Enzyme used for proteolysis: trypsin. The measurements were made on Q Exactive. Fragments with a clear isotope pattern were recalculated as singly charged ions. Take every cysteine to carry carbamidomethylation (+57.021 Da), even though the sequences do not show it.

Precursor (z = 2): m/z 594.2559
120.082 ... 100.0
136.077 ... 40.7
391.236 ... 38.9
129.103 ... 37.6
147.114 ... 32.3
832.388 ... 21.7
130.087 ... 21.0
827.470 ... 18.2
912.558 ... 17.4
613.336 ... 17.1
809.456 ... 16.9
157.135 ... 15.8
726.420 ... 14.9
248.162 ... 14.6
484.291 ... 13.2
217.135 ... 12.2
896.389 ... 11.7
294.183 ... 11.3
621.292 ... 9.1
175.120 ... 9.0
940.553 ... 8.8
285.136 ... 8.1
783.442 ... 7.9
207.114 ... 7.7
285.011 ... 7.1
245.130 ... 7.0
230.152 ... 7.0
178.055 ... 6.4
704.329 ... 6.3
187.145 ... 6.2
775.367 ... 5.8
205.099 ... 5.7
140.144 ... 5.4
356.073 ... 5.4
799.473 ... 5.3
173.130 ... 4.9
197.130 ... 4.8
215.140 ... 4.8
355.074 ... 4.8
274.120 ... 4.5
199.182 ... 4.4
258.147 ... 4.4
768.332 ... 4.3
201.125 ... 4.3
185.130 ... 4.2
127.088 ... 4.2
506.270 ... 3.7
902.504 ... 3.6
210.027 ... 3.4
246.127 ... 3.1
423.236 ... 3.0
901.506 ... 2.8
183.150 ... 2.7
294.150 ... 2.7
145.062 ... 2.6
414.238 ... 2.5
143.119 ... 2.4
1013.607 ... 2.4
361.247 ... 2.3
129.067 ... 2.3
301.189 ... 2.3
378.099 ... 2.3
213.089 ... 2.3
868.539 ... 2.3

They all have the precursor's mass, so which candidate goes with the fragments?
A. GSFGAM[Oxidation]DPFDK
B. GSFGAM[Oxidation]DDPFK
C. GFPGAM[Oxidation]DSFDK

B, peptide GSFGAM[Oxidation]DDPFK. Matched b and y ion counts: 6 for A, 8 for B and 2 for C.

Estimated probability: 99%
Ions assigned:
| m/z | ion |
|---|---|
| 147.114 | y1 |
| 294.183 | y2 |
| 391.236 | y3 |
| 506.270 | y4 |
| 621.292 | y5 |
| 768.332 | y6 |
| 896.389 | y8 |
| 145.062 | b2 |
| 129.103 | y1-H2O |
| 130.087 | y1-NH3 |
| 704.329 | y6-CH4SO |
| 775.367 | y7-CH4SO |
| 832.388 | y8-CH4SO |
| 274.120 | b3-H2O |
| 378.099 | internal M[Oxidation]DD |
| 120.082 | imm F |